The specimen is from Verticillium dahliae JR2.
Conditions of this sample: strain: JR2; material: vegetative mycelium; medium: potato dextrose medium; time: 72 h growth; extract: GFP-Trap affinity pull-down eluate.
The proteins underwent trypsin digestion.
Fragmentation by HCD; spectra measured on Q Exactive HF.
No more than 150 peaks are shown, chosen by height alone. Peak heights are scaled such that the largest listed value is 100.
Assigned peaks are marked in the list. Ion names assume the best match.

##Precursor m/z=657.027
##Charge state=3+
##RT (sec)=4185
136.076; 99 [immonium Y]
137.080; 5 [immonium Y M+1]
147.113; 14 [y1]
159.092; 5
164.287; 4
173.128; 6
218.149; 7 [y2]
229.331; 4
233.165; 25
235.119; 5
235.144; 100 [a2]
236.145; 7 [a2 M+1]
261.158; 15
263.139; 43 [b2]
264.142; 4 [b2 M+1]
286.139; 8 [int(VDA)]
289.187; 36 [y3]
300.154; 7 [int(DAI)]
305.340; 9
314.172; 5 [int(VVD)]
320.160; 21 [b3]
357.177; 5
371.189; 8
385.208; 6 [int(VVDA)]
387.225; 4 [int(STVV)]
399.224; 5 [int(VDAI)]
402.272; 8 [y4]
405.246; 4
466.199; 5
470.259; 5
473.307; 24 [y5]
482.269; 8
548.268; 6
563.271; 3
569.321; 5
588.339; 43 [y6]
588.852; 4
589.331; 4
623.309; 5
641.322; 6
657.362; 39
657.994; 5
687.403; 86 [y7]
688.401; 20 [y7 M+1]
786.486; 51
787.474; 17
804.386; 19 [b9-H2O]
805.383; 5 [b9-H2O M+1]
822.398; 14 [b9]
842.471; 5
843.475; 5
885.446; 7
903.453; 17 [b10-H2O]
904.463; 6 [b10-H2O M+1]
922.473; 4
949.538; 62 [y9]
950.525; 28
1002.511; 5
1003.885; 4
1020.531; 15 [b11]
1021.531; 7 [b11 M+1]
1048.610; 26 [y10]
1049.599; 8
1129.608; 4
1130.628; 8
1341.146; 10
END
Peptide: YVGIGSGSTVVYVVDAIAAK
Reliability: confident
Mods: none
Bonds covered: 12 of 19
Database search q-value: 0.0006
Observed mass: 1968.059 Da